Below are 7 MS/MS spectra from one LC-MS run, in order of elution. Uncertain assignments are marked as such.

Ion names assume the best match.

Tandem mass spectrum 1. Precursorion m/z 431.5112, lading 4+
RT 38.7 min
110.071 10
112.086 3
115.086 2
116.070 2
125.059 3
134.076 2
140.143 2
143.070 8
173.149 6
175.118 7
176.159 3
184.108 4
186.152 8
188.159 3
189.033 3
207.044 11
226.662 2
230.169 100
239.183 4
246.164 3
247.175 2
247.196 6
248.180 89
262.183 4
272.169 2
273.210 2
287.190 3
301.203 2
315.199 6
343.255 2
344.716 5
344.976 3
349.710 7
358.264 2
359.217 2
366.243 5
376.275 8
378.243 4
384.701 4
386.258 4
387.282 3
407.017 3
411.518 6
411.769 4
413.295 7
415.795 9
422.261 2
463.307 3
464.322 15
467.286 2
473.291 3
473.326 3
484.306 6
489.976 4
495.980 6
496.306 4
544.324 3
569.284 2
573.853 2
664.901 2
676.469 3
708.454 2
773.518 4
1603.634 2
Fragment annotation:
y1+ +K[TMT6plex] 376.275
y3++ +PK[TMT6plex] 415.795
y4++ +P 464.322
b1+ +[TMT6plex]-G 287.190
b2+ +V 386.258
b3+ +S 473.291
b4++ +R 315.199
b5-H3PO4++ 349.710
a2+ 358.264
parent-H3PO4++++ 407.017
imm R-NH3 112.086
cleaved tag 230.169
Ranking:
- [TMT6plex]-GVSRS[Phospho]PPK[TMT6plex]K[TMT6plex] | strong, 90%
Formula: C65[13C]12H135N17[15N]3O21P; Calculated mass: 1722.0162 Da; Source protein: Smad nuclear-interacting protein 1 (SNIP1, Q8TAD8)

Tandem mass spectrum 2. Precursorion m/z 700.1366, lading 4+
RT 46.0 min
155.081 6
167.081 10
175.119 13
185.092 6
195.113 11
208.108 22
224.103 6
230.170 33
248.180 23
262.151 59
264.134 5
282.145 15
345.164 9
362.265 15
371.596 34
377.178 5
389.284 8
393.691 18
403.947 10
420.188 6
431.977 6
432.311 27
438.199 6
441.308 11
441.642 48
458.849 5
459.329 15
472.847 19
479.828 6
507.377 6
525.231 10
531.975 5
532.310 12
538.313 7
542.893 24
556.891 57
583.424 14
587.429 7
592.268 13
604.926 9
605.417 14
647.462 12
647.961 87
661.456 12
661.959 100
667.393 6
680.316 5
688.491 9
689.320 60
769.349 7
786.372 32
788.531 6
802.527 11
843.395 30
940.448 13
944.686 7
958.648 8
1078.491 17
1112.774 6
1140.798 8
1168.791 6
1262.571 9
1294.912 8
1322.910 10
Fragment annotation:
y1+ +R 175.119
y2+ +S 262.151
y3+ +D 377.178
y5+ +SQ 592.268
y6+ +P 689.320
y6++ 345.164
y7+ +P 786.372
y7++ 393.691
y8+ +G 843.395
y9+ +P 940.448
b1+ +[TMT6plex]-K[TMT6plex] 587.429
b2+ +K[TMT6plex] 944.686
b2++ 472.847
b4+ +PA 1112.774
b4++ 556.891
b4+++ 371.596
b5++ +P 605.417
b5+++ 403.947
b6+ +L 1322.910
b6++ 661.959
b6+++ 441.642
b9++ +PPS 802.527
y7-NH3+ 769.349
a6+ 1294.912
int. PG 155.081
int. PS-H2O 167.081
int. PS 185.092
int. PP 195.113
int. PPS-H2O 264.134
int. PPS 282.145
int. PPSQD 525.231
cleaved tag 230.170
Ranking:
- [TMT6plex]-K[TMT6plex]K[TMT6plex]PAPLPPSSS[Phospho]PGPPSQDSR | moderate, 80%
- [TMT6plex]-K[TMT6plex]K[TMT6plex]PAPLPPSS[Phospho]SPGPPSQDSR | very weak, 15%
The peaks do not settle the modification site.
Source protein: MICAL-like protein 1 (MICALL1, Q8N3F8)

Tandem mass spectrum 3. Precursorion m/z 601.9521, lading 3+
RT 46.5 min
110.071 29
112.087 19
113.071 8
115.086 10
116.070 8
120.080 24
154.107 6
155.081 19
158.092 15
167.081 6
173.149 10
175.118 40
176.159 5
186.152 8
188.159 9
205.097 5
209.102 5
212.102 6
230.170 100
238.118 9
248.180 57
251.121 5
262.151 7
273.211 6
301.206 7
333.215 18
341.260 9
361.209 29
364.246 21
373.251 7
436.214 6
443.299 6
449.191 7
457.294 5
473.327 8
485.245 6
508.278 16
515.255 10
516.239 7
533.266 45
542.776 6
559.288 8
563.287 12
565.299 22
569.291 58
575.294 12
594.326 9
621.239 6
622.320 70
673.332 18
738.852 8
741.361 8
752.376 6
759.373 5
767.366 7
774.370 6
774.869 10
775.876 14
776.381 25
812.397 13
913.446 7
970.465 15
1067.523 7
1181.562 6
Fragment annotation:
y1+ +R 175.118
y2+ +S 262.151
y4+ +SS 436.214
y5+ +P 533.266
b1+ +[TMT6plex]-M 361.209
b2+ +F 508.278
b3+ +G 565.299
b4+ +G 622.320
y1-NH3+ 158.092
y5-H2O+ 515.255
y5-NH3+ 516.239
y7-NH3+ 759.373
y11-H3PO4++ 542.776
y14-H3PO4++ 673.332
a1+ 333.215
a4+ 594.326
parent-H3PO4+++ 569.291
int. GP 155.081
int. FG 205.097
int. GGP 212.102
imm R-NH3 112.087
imm F 120.080
cleaved tag 230.170
Ranking:
- [TMT6plex]-MFGGPGT[Phospho]ASRPSSSR | moderate, 75%
- [TMT6plex]-MFGGPGTAS[Phospho]RPSSSR | very weak, 20%
The peaks do not settle the modification site.
Source protein: Vimentin (VIM, P08670)

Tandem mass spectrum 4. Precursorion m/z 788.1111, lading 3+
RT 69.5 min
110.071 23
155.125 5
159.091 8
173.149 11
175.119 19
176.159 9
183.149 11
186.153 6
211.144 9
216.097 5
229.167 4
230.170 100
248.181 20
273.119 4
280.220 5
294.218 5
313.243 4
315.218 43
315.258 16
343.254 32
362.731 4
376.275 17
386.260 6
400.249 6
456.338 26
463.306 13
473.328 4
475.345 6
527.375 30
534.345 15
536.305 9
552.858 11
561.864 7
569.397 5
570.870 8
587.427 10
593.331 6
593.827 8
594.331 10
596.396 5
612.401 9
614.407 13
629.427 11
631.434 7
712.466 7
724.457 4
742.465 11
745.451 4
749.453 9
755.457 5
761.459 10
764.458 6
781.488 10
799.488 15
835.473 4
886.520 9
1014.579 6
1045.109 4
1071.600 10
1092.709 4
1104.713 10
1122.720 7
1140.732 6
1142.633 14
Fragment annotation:
y1+ +R 175.119
y3+ +PK[TMT6plex] 629.427
y3++ 315.218
b1+ +[TMT6plex]-L 343.254
b2+ +L 456.338
b3+ +A 527.375
b4+ +S 614.407
b5+ +Q 742.465
b6+ +G 799.488
b7+ +S 886.520
b8+ +Q 1014.579
b9+ +G 1071.600
b10+ +A 1142.633
y3-NH3+ 612.401
y4-H3PO4+ 712.466
y5-H3PO4++ 400.249
y8-H3PO4+ 1122.720
y8-H3PO4++ 561.864
b4-H2O+ 596.396
b5-H2O+ 724.457
a1+ 315.258
parent-H3PO4+++ 755.457
int. PL-CO 183.149
int. PL 211.144
int. SQ 216.097
int. SQG 273.119
cleaved tag 230.170
Ranking:
- [TMT6plex]-LLASQGSQGAPLLST[Phospho]PK[TMT6plex]R | strong, 95%
Formula: C95[13C]8H179N26[15N]2O32P; Calculated mass: 2361.3187 Da; Source protein: Kinesin-like protein KIF22 (KIF22, Q14807)

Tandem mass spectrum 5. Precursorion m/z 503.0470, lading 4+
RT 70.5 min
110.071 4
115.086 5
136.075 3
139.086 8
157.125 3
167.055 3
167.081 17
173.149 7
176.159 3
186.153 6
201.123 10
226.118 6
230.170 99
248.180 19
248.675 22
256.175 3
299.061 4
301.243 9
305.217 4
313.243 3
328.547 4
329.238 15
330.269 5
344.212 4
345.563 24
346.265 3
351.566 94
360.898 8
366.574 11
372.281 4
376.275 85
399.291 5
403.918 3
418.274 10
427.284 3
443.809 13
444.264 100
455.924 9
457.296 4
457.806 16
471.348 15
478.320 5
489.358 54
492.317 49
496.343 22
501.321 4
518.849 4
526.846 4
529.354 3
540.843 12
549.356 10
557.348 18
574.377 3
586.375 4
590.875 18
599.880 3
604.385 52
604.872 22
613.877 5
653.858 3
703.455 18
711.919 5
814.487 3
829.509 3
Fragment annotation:
y1+ +K[TMT6plex] 376.275
y2+ +I 489.358
y3+ +D 604.385
y4+ +V 703.455
b1+ +[TMT6plex]-V 329.238
b2+ +D 444.264
b3+ +L 557.348
b4++ +K[TMT6plex] 457.806
b7++ +S[Phospho]PQ 653.858
y2-H2O+ 471.348
y3-H2O+ 586.375
y5-NH3+ 814.487
b5-H3PO4++ 492.317
b6-H3PO4++ 540.843
b7-H3PO4++ 604.872
b9-H3PO4++ 711.919
a1+ 301.243
a3+ 529.354
int. PQ 226.118
cleaved tag 230.170
Ranking:
- [TMT6plex]-VDLK[TMT6plex]S[Phospho]PQVDIK[TMT6plex] | very strong, 99%
Formula: C79[13C]12H157N17[15N]3O27P; Calculated mass: 2008.1578 Da; Source protein: Protein AHNAK2 (AHNAK2, Q8IVF2)

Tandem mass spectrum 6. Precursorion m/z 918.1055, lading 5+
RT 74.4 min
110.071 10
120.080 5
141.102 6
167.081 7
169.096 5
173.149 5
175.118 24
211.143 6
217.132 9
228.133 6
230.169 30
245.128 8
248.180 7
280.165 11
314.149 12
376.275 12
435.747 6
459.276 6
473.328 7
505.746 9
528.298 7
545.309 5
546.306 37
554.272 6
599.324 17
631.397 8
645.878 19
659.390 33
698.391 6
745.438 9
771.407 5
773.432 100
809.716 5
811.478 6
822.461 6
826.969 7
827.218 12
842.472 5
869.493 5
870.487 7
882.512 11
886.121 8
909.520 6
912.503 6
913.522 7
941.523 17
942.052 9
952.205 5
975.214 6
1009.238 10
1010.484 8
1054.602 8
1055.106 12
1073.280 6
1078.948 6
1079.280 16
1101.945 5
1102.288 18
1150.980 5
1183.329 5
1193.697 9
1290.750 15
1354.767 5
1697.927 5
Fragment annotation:
y1+ +R 175.118
y7+ 842.472
y16++ 1054.602
y21+++ 975.214
y24+++ +PLT 1078.948
b2+ +[TMT6plex]-TQ 459.276
b3+ +S 546.306
b4+ +L 659.390
b5+ +N 773.432
b6+ +P 870.487
b7+ +A 941.523
b3-H2O+ 528.298
a4+ 631.397
a5+ 745.438
a7+ 913.522
int. PEK[TMT6plex]PST 869.493
imm F 120.080
cleaved tag 230.169
y16++ 13C 1055.106
y24+++ 13C 1079.280
Ranking:
- [TMT6plex]-TQSLNPAPFS[Phospho]PLTAQQMK[TMT6plex]PEK[TMT6plex]PSTLQRPQETVIR | moderate, 75%
- [TMT6plex]-TQSLNPAPFSPLT[Phospho]AQQMK[TMT6plex]PEK[TMT6plex]PSTLQRPQETVIR | very weak, 10%
- another sequence or form | very weak, 15%
The peaks do not settle the modification site.
Source protein: Afadin (AFDN, P55196)

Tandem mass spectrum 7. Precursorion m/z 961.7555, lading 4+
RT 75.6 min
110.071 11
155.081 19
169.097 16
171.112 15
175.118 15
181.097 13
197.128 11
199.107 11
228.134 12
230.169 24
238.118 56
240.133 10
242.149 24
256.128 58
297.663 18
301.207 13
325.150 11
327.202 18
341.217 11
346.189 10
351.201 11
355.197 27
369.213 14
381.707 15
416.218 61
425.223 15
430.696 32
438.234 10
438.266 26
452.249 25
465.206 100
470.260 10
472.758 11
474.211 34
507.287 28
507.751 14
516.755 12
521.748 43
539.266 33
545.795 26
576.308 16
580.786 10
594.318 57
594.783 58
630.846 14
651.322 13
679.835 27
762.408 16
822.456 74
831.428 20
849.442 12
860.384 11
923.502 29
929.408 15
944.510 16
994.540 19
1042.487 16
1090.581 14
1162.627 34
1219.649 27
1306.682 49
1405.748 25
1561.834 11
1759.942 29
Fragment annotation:
y1+ +R 175.118
y7+ 822.456
y8+ +T 923.502
y9+ +A 994.540
y11+ +PA 1162.627
y12+ +G 1219.649
y13+ +S 1306.682
y14+ +V 1405.748
y16+ +GV 1561.834
y18+ +PT 1759.942
b1+ +[TMT6plex]-A 301.207
b2+ +H 438.266
b6+ 860.384
b6++ 430.696
b7++ +S 474.211
b9++ +LQ 594.783
b10++ +L 651.322
b11++ +G 679.835
b3-H3PO4+ 507.287
b4-H3PO4+ 594.318
b4-H3PO4++ 297.663
b5-H3PO4++ 346.189
b6-H3PO4+ 762.408
b6-H3PO4++ 381.707
b7-H3PO4+ 849.442
b7-H2O+ 929.408
b7-H3PO4++ 425.223
b7-H2O++ 465.206
b8-H2O+ 1042.487
b8-H2O++ 521.748
b9-H3PO4+ 1090.581
b9-H3PO4++ 545.795
b11-H3PO4++ 630.846
int. PG 155.081
int. PA 169.097
int. LG 171.112
int. TP-H2O 181.097
int. TP 199.107
int. GAV 228.134
int. SPA-H2O 238.118
int. PAA 240.133
int. LQ 242.149
int. SPA 256.128
int. LGAV 341.217
int. AVSP 355.197
int. PASL 369.213
int. PAATP 438.234
int. PGTLT 470.260
imm H 110.071
cleaved tag 230.169
Ranking:
- [TMT6plex]-AHS[Phospho]SPASLQLGAVSPGTLTPTGVVSGPAATPTAQHLR | weak, 55%
- [TMT6plex]-AHSS[Phospho]PASLQLGAVSPGTLTPTGVVSGPAATPTAQHLR | weak, 45%
The peaks do not settle the modification site.
Source protein: Transcriptional coactivator YAP1 (YAP1, P46937)

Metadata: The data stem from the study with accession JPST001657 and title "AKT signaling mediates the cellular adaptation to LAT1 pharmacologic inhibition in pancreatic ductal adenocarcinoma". The analysed material came from Homo sapiens. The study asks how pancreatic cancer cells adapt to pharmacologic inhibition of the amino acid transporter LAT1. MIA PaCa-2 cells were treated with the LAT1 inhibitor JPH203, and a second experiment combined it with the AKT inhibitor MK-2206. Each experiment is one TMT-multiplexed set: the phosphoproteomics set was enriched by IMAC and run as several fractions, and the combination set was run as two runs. The protease here was trypsin. Note that the instrument was Q Exactive.